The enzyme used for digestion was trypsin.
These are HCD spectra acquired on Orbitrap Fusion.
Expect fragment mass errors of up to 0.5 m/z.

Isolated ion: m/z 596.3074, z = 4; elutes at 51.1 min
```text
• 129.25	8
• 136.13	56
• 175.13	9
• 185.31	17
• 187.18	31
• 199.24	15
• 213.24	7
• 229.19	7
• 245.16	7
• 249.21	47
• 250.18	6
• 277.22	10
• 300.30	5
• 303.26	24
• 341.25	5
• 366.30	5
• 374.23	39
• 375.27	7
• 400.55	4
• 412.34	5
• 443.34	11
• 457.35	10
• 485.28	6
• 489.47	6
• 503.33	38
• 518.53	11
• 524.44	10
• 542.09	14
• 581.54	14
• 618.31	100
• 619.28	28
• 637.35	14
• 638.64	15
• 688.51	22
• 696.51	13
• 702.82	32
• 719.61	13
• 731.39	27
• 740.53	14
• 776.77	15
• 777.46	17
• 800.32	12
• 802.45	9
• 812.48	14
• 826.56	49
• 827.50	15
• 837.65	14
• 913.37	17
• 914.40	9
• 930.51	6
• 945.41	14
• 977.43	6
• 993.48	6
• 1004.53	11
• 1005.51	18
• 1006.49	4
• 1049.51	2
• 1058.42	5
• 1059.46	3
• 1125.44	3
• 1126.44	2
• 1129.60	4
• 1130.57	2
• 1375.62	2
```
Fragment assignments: {"y1": 175.13, "y3": 303.26, "y4": 374.23, "y5": 503.33, "y6": 618.31, "y7": 731.39, "y7++": 366.30, "y9": 945.41, "y11": 1129.60, "y19+++": 702.82, "y20+++": 740.53, "b2": 277.22, "b6": 800.32, "b7": 913.37, "b7++": 457.35, "b9": 1125.44, "b12++": 719.61, "b13++": 776.77, "b13+++": 518.53, "b14++": 826.56, "y2-NH3": 229.19, "y5-H2O": 485.28, "y8-H2O": 812.48, "b8-NH3": 993.48, "a2": 249.21, "Y immonium": 136.13, "y6 isotope": 619.28, "b7 isotope": 914.40, "b9 isotope": 1126.44, "y11 isotope": 1130.57}
Leading candidate: YIN(+0.98)DRHLPDKAIDVIDEAGAR - probable; alternatively YINDR(+0.98)HLPDKAIDVIDEAGAR - outside chance
Mods: deamidation on N3; Formula: C103H164N30O35; Precursor mass error: +1.2 ppm; Share of listed intensity explained: 64%; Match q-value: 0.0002; Neutral mass: 2381.200 Da; Order not shown by the fragments: N3-H6, P8-D9, A11-I12, G19-A20